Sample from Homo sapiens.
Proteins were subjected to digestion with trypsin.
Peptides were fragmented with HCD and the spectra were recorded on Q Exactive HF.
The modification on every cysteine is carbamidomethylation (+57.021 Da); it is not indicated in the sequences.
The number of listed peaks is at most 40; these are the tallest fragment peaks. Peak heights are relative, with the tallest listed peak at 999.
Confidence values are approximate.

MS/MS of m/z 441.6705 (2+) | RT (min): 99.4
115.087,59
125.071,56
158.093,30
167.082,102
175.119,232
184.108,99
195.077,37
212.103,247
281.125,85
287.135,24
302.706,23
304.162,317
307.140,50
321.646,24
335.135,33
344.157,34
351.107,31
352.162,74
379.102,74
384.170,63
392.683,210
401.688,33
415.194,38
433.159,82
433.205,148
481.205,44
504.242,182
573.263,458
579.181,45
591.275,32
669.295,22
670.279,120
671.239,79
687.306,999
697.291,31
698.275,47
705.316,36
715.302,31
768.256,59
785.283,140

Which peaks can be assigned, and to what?
175.119 (y1) | 304.162 (y2) | 433.205 (y3) | 504.242 (y4) | 671.239 (y5) | 785.283 (y6) | 212.103 (b2) | 379.102 (b3) | 579.181 (b5) | 158.093 (y1-NH3) | 287.135 (y2-NH3) | 415.194 (y3-H2O) | 573.263 (y5-H3PO4) | 687.306 (y6-H3PO4) | 768.256 (y6-NH3) | 344.157 (y6-H3PO4++) | 195.077 (b2-NH3) | 281.125 (b3-H3PO4) | 352.162 (b4-H3PO4) | 481.205 (b5-H3PO4) | 184.108 (a2) | 351.107 (a3) | 392.683 (precursor-H3PO4++) | 433.159 (precursor-NH3++)

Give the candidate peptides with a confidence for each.
PNS(+79.97)AEER [near certain]

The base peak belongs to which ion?
m/z 687.306 = y6-H3PO4; the last 6 residues (NSAEER), charge 1+ after loss of phosphoric acid.